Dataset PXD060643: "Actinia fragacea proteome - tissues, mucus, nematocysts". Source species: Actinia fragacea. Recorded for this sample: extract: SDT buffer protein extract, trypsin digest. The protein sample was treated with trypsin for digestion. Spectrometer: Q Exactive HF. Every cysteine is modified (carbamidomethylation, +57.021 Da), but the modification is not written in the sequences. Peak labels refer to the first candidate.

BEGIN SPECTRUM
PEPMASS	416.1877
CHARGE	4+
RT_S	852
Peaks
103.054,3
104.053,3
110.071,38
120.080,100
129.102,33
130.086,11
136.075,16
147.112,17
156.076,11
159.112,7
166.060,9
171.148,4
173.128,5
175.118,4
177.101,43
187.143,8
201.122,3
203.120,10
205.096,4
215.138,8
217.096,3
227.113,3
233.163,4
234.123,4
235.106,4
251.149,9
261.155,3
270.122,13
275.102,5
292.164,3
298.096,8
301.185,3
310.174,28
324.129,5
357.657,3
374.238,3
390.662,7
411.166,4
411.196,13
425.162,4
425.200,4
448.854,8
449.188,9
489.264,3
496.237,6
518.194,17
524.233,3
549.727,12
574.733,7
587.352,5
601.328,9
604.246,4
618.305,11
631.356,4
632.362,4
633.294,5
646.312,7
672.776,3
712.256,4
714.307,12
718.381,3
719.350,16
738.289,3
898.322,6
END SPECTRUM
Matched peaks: 120.080 = F immonium, 177.101 = a2, 110.071 = H immonium, 129.102 = y1-H2O, 310.174 = y2, 147.112 = y1, 136.075 = Y immonium, 130.086 = y1-NH3, 251.149 = internal-IH, 449.188 = y10+++ iso1, 298.096 = internal-HC, 448.854 = y10+++, 496.237 = y4, 324.129 = internal-HAD, 633.294 = y5, 425.200 = y3, 205.096 = b2, 604.246 = y9++, 524.233 = y8++, 672.776 = y10++, 292.164 = y2-H2O
Possible peptides:
1) GFIHCHNYHADYK [0.99]
Modified residues: only the fixed ones
Calculated mass: 1660.7205 Da
Explained intensity: 57%
Bond coverage: 9 of 12
Observed mass: 1660.722 Da